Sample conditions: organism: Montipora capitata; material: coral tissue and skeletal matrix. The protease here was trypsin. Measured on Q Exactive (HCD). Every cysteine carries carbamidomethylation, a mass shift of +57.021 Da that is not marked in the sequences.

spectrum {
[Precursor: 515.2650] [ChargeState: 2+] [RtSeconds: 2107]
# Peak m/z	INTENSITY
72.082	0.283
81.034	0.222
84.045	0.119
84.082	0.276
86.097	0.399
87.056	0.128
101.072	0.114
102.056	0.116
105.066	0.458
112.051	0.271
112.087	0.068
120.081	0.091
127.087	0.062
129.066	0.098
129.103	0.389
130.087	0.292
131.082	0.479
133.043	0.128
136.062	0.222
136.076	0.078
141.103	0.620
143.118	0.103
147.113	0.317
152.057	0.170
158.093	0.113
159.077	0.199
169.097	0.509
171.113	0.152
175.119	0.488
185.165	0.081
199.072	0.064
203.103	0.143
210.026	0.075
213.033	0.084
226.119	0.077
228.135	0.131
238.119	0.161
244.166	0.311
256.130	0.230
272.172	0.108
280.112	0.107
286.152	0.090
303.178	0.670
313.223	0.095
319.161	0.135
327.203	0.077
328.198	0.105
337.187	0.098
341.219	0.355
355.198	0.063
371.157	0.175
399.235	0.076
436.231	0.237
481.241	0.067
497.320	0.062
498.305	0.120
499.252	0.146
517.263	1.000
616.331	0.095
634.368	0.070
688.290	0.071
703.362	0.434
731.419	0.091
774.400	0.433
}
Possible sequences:
1. SAPASVPTGDK - secure
Molecular formula: C43H72N12O17
Matched intensity: 41%
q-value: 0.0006
Precursor neutral mass: 1028.515 Da
Peptide ends: one end was not made by the enzyme
Peaks accounted for:
imm(V)	72.082
imm(K-NH3)	84.082
y1-H2O	129.103
y1-NH3	130.087
a2	131.082
y1	147.113
b2	159.077
a3	228.135
b3-H2O	238.119
b3	256.130
y3	319.161
internal PASV	355.198
internal PTGD	371.157
y9 2+	436.231
y5-H2O	499.252
y5	517.263
y6	616.331
y7	703.362
y8	774.400